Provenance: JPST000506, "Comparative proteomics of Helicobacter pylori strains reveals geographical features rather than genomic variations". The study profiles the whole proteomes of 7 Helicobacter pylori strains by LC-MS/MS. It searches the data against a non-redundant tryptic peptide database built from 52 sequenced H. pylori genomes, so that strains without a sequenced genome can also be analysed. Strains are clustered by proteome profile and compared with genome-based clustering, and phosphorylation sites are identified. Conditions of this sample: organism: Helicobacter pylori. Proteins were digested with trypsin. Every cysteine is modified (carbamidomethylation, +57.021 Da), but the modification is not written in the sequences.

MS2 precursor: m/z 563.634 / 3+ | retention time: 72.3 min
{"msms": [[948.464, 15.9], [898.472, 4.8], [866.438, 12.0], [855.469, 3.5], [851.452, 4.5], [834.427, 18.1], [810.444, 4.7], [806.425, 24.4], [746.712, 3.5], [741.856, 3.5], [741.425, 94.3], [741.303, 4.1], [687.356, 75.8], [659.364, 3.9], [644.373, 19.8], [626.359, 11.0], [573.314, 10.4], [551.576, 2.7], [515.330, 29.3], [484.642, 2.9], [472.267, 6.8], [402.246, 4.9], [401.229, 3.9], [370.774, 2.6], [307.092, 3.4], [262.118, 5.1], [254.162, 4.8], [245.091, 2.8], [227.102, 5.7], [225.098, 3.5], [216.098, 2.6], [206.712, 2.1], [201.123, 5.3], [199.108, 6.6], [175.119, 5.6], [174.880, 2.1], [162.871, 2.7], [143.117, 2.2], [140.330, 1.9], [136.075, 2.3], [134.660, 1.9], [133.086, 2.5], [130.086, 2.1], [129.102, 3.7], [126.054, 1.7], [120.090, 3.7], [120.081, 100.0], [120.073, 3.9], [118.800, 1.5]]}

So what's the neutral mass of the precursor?
Evaluating 3 × (m/z − 1.00728) gives 1687.880 Da.

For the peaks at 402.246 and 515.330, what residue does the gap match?
Subtraction gives 113.084, which matches the residue mass of leucine or isoleucine (L/I) (113.084).

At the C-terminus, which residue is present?
Arginine (R).

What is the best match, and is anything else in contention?
RPFATNFNPEINLR
Chance of being right: 0.99

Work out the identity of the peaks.
120.08: imm(F), 175.12: y1, 199.11: int. PE-CO, 216.10: int. TN, 227.10: int. PE, 254.16: b2, 262.12: int. NF, 401.23: b3, 402.25: y3, 472.27: b4, 515.33: y4, 573.31: b5, 626.36: y5-H2O, 644.37: y5, 659.36: a6, 687.36: b6, 741.43: y6, 806.43: a7, 834.43: b7, 855.47: y7, 948.46: b8

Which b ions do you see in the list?
b2, b3, b4, b5, b6, b7 and b8.

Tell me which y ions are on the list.
y1, y3, y4, y5, y6 and y7.

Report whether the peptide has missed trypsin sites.
Zero missed sites.